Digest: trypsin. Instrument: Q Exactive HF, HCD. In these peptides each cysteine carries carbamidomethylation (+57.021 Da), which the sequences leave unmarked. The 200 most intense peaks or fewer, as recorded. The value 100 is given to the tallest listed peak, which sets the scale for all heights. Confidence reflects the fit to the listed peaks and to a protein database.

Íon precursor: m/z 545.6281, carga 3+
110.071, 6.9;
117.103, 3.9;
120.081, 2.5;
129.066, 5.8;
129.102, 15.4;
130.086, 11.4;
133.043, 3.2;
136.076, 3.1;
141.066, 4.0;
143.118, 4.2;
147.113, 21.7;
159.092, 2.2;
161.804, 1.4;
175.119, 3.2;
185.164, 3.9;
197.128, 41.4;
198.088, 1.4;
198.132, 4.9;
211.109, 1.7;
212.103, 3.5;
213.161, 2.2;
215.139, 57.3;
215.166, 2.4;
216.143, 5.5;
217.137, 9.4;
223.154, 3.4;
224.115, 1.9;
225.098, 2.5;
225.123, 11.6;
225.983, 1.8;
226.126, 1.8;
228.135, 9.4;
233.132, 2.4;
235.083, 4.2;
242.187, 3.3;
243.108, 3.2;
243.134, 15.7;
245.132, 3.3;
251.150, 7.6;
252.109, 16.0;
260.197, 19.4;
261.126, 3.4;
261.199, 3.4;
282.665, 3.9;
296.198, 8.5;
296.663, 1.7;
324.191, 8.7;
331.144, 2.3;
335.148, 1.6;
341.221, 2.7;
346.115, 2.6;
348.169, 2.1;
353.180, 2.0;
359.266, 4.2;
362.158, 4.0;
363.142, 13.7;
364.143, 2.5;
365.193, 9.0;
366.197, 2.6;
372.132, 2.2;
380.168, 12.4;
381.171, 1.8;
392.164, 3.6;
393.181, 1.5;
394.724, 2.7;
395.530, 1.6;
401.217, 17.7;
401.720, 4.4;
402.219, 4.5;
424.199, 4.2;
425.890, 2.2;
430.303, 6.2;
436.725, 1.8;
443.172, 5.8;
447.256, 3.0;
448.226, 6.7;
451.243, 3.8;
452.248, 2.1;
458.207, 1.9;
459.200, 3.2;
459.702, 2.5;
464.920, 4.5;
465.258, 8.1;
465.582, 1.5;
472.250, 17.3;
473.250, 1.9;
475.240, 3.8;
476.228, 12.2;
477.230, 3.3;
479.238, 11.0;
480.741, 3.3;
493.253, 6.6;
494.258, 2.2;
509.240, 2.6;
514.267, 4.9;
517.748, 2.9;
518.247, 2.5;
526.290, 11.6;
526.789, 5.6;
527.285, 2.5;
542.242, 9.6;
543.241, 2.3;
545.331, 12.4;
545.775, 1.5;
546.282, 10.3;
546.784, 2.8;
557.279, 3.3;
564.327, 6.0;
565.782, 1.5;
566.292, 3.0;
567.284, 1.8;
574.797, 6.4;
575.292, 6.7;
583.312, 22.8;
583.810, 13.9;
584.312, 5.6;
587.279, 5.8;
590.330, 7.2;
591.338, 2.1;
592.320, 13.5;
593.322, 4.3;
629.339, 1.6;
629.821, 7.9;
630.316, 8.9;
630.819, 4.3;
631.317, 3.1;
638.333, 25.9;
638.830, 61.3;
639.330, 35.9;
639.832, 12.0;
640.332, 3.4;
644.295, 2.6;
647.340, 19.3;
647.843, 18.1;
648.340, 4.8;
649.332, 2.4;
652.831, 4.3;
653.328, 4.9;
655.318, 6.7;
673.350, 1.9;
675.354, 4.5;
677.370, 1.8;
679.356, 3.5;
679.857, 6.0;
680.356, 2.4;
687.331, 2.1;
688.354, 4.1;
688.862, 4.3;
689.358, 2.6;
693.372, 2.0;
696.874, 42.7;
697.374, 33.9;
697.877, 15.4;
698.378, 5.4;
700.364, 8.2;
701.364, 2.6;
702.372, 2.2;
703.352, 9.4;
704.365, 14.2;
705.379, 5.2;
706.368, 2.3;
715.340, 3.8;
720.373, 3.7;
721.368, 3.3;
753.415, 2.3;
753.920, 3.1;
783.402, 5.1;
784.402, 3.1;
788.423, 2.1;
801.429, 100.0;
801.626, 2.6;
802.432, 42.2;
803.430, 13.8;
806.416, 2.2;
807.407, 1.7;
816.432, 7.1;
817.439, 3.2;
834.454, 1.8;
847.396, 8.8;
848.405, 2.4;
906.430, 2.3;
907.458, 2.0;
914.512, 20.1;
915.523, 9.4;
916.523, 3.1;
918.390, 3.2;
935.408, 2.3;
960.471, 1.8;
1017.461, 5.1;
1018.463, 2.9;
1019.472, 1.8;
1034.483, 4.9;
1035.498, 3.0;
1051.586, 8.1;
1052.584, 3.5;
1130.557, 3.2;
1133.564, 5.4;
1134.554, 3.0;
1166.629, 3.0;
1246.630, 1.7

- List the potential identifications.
  ELVQNHLPNCAVLK
Probability correct: 99%

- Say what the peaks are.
  y7 801.429, y11-NH3 2+ 638.830, a2 215.139, y12 2+ 696.874, y7 13C 802.432, y11-NH3 2+ 13C 639.330, y12 2+ 13C 697.374, y10 2+ 583.312, y1 147.113, y8 914.512, y2 260.197, y11 2+ 647.340, y11 2+ 13C 647.843, y7 2+ 401.217, int. NH 252.109, b2 243.134, y1-H2O 129.102, y12 2+ 13C2 697.877, y10 2+ 13C 583.810, y7 13C2 803.430, int. QNH 380.168, y11-NH3 2+ 13C2 639.832, y9 2+ 526.290, b2-H2O 225.123, y1-NH3 130.086, int. VQNH 479.238, int. PNCAV 542.242, int. VQ 228.135, y8 13C 915.523, b6-H2O 703.352, int. NHL 365.193, b3-H2O 324.191, int. HL 251.150, y5 590.330, b7-H2O 816.432, immonium H 110.071, int. QNHL 493.253, y10-NH3 2+ 574.797, y4 430.303, int. PNCA 443.172, y9 2+ 13C 526.789, y10 2+ 13C2 584.312, a2 13C 216.143, y12 2+ 13C3 698.378, b9-H2O 2+ 514.267, y11 2+ 13C2 648.340, y7 2+ 13C2 402.219, y12 3+ 464.920, y7 2+ 13C 401.720, y3 359.266, int. LV-CO 185.164, int. PN 212.103, y2 13C 261.199, y11-NH3 2+ 13C3 640.332, int. HL-CO 223.154, y2-H2O 242.187, b6 721.368, b7-H2O 13C 817.439, immonium C(cam) 133.043, int. QN 243.108, y13 2+ 13C 753.920, y8 13C2 916.523, b5-H2O 566.292, int. LVQ 341.221, int. NHL 13C 366.197, int. NCA 346.115, int. CAV 331.144, int. PNCAV 13C 543.241, y13 2+ 753.415, int. PNC 372.132, int. QNHL 13C 494.258, int. LV 213.161, y5 13C 591.338, a6 693.372, int. NH-CO 224.115, b5-NH3 567.284, int. QNH 13C 381.171, b7 834.454, b2-H2O 13C 226.126
Looks chimeric with: MLM(+15.99)LDPAER, charge 2, m/z 546.26; its peaks: y1 175.119, b2 245.132, y4 472.250, y5 587.279, y6 700.364, y7 847.396